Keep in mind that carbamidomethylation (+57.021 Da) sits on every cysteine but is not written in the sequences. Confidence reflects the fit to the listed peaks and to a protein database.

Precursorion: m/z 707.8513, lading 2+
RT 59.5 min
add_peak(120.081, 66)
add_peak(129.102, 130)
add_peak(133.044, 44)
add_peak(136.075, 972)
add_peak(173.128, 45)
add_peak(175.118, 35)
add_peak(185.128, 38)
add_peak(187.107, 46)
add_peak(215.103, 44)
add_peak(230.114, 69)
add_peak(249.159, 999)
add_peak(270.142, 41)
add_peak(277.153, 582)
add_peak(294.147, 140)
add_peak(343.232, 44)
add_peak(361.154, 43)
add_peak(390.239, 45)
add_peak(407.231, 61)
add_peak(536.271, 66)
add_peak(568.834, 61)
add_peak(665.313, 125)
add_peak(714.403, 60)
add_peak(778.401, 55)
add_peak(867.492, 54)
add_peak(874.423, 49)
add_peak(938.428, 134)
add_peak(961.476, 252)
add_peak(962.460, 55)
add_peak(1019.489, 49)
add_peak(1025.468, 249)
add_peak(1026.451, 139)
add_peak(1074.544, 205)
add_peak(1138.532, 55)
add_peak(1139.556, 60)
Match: IYLSCLEELM(+15.99)K
ID confidence: 99%
Mods: oxidation on M10 | Monoisotopic mass: 1413.6884 Da | Precursor mass error: -0.2 ppm | Explained intensity: 78% | Cleavages seen: 8 of 10 | Residues the ladder does not order: I1-Y2, M10-K11
Labelled peaks: 249.159 -> a2, 136.075 -> Y immonium, 277.153 -> b2, 1025.468 -> y8, 1074.544 -> y9-CH4SO, 294.147 -> y2, 938.428 -> y7, 129.102 -> y1-H2O, 665.313 -> y5, 536.271 -> y4, 407.231 -> y3, 714.403 -> y6-CH4SO, 778.401 -> y6, 1138.532 -> y9, 390.239 -> b3, 343.232 -> y3-CH4SO, 133.044 -> C(cam) immonium, 361.154 -> LSC internal

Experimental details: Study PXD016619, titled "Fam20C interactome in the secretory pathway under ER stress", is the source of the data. This one is from Homo sapiens. Sample conditions: strain: HepG2; material: cells; genotype: FLAG-tagged Fam20C overexpression; extract: anti-FLAG immunoprecipitation, in-gel digest. The peptides result from digestion with trypsin. These are HCD spectra acquired on Q Exactive.